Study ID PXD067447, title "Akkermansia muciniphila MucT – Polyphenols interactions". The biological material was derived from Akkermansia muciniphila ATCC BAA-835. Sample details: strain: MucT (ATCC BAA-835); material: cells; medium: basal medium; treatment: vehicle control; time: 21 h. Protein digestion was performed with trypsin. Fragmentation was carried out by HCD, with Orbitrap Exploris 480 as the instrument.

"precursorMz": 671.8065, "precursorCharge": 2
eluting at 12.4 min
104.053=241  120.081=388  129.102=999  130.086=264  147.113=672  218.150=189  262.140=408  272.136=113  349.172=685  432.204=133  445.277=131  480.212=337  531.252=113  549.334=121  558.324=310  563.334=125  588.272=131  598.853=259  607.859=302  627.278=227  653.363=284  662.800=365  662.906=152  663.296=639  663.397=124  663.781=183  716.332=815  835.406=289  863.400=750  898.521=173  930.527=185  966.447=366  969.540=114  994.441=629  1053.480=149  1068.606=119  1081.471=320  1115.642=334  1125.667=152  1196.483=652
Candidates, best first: {"RDASTGQFMSDK": 0.99}
Modifications: none; Mass error: +0.1 ppm; Matched intensity: 70%; Bond coverage: 8 of 11; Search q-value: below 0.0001; Measured neutral mass: 1341.598 Da; Stretches of unproven order: R1-D2, A3-T5
Labelled peaks:
104.053=241(immonium M)  120.081=388(immonium F)  129.102=999(y(1)-H2O)  130.086=264(y(1)-NH3)  147.113=672(y(1))  218.150=189(none)  262.140=408(y(2))  272.136=113(b(2))  349.172=685(y(3))  432.204=133(b(8) 2+)  445.277=131(none)  480.212=337(y(4))  531.252=113(b(5))  549.334=121(none)  558.324=310(none)  563.334=125(none)  588.272=131(b(6))  598.853=259(none)  607.859=302(none)  627.278=227(y(5))  653.363=284(none)  662.800=365(prec-H2O 2+)  662.906=152(none)  663.296=639(prec-NH3 2+)  663.397=124(none)  663.781=183(none)  716.332=815(b(7))  835.406=289(a(8))  863.400=750(b(8))  898.521=173(none)  930.527=185(none)  966.447=366(a(9))  969.540=114(none)  994.441=629(b(9))  1053.480=149(a(10))  1068.606=119(none)  1081.471=320(b(10))  1115.642=334(none)  1125.667=152(none)  1196.483=652(none)